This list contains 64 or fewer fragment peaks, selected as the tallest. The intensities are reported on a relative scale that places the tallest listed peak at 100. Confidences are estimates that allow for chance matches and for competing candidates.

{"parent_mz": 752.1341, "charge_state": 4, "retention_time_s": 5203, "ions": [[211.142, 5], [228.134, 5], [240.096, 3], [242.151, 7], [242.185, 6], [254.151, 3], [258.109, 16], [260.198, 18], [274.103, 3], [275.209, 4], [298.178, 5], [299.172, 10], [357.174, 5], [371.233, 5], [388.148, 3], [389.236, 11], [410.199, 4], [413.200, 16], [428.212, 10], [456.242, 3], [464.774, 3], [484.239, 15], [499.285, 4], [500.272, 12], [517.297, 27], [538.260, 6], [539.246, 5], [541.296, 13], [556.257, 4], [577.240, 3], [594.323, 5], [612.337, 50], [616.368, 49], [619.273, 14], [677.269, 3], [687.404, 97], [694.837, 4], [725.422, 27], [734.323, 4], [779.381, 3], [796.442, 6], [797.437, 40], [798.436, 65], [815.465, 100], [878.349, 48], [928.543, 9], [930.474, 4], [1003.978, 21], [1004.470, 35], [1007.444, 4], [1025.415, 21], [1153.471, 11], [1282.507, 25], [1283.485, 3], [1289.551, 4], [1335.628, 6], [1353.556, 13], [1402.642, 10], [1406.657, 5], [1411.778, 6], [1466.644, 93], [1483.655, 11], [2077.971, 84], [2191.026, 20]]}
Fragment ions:
- y7, 815.47
- y6, 687.40
- b13, 1466.64
- b19, 2077.97
- y7-NH3, 798.44
- y5, 616.37
- b8, 878.35
- y7-H2O, 797.44
- y4, 517.30
- b11, 1282.51
- b9, 1025.42
- b18++, 1003.98
- b20, 2191.03
- y2, 260.20
- PISD internal, 413.20
- QE internal, 258.11
- PISDA internal, 484.24
- b5, 619.27
- b12, 1353.56
- y4-NH3, 500.27
- y3, 389.24
- b10, 1153.47
- QAV internal, 299.17
- DAIQ internal, 428.21
- b13-CH4SO, 1402.64
- y8, 928.54
- IQ internal, 242.15
- b2, 242.19
- y13, 1411.78
- VQE internal, 357.17
- PI internal, 211.14
- y3-H2O, 371.23
- VQ internal, 228.13
- y4-H2O, 499.29
- b12-CH4SO, 1289.55
- y8++, 464.77
- SDA internal, 274.10
- QE-H2O internal, 240.10
- b10++, 577.24
Best match: KLDM[Oxidation]N[Deamidated]SGDFQEAIKPISDAIQAVQEIK 95%
Explained intensity: 81% | Cleavages seen: 17 of 26 | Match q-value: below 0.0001 | Source protein: Adenylyl cyclase-associated protein (SMACR_01847, A0A8S9A8E0)

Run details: Biological source: Sordaria macrospora. Sample details: strain: R19027 (wild type); genotype: wild type; genome: PRJNA391581; material: mycelium; time: 7 days; medium: BMM liquid medium; method: trypsin digestion, pH 8. The proteins underwent trypsin digestion.